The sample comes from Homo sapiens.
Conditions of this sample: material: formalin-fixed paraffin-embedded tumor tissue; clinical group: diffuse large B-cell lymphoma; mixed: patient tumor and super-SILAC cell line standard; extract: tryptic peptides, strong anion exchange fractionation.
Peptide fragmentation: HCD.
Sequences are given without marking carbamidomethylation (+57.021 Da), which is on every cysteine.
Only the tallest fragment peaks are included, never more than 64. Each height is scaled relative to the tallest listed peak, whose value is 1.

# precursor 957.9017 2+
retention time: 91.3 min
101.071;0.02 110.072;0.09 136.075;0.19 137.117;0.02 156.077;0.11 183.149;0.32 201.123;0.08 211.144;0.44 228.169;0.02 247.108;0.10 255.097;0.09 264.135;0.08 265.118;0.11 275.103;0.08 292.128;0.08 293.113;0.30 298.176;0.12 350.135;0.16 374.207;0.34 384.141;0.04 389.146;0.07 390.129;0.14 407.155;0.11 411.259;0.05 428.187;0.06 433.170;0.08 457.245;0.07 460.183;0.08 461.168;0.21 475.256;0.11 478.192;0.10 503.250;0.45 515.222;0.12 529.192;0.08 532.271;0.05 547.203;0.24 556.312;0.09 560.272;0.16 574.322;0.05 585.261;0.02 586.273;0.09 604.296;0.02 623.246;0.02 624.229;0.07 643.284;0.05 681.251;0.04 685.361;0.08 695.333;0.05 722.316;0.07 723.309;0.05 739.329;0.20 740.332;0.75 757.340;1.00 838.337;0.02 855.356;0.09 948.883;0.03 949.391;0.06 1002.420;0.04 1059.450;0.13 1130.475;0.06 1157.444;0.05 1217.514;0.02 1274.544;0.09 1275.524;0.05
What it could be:
#1 QYDAYGSAGFDPGASGSQH [confident, 99%]
Bonds covered: 14 of 18
Organism: Homo sapiens
Order not fixed by the main ion series: Q1-Y2, G13-A14, G16-Q18
Fragment matches:
  156.077 y1+
  428.187 y4+
  515.222 y5+
  643.284 y7+
  740.332 y8+
  855.356 y9+
  1002.420 y10+
  1059.450 y11+
  1130.475 y12+
  1217.514 y13+
  1274.544 y14+
  292.128 b2+
  407.155 b3+
  478.192 b4+
  722.316 y8-H2O+
  723.309 y8-NH3+
  275.103 b2-NH3+
  389.146 b3-H2O+
  390.129 b3-NH3+
  460.183 b4-H2O+
  461.168 b4-NH3+
  623.246 b5-H2O+
  624.229 b5-NH3+
  681.251 b6-NH3+
  838.337 b8-H2O+
  1157.444 b11-H2O+
  101.071 a1+
  264.135 a2+
  948.883 precursor-H2O++
  949.391 precursor-NH3++
  350.135 internal YDA
  110.072 imm H
  136.075 imm Y